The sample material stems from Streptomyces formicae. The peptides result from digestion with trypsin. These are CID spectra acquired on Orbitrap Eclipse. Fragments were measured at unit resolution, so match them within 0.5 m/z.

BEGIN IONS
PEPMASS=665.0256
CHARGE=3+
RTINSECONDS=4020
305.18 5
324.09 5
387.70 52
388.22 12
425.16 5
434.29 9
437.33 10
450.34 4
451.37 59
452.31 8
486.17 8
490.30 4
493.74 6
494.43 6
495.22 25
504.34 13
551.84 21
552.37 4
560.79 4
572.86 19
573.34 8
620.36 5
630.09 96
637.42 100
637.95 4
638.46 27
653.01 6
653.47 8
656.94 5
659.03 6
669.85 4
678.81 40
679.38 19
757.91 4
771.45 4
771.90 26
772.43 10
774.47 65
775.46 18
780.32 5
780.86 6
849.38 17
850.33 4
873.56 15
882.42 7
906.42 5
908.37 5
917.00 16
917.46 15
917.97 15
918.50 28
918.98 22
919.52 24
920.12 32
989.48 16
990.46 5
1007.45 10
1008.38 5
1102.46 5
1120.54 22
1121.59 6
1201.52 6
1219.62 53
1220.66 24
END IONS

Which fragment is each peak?
y3 2+ at 387.70 | b1 at 434.29 | y4 2+ at 437.33 | y1 at 451.37 | y1 iso1 at 452.31 | b8-H2O 2+ at 495.22 | b8 2+ at 504.34 | b9-H2O 2+ at 551.84 | b9 2+ at 560.79 | y7 2+ at 572.86 | y2-NH3 at 620.36 | y2 at 637.42 | y9-H2O 2+ at 656.94 | b11-H2O 2+ at 669.85 | b11 2+ at 678.81 | y12-H2O 2+ at 771.45 | y3 at 774.47 | y3 iso1 at 775.46 | b6 at 849.38 | b6 iso1 at 850.33 | y4 at 873.56 | b7 at 906.42 | b8-H2O at 989.48 | b8-H2O iso1 at 990.46 | b8 at 1007.45 | b8 iso1 at 1008.38 | b9 at 1120.54 | b9 iso1 at 1121.59 | b10 at 1219.62 | b10 iso1 at 1220.66

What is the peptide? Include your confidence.
(+304.21)-EGGDGEGTLVHWK(+304.21), probability 0.99

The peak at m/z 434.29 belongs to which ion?
That peak, m/z 434.29, is b1: the first residue (E), charge 1+.

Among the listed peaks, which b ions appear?
b1, b6, b7, b8, b9, b10 and b11.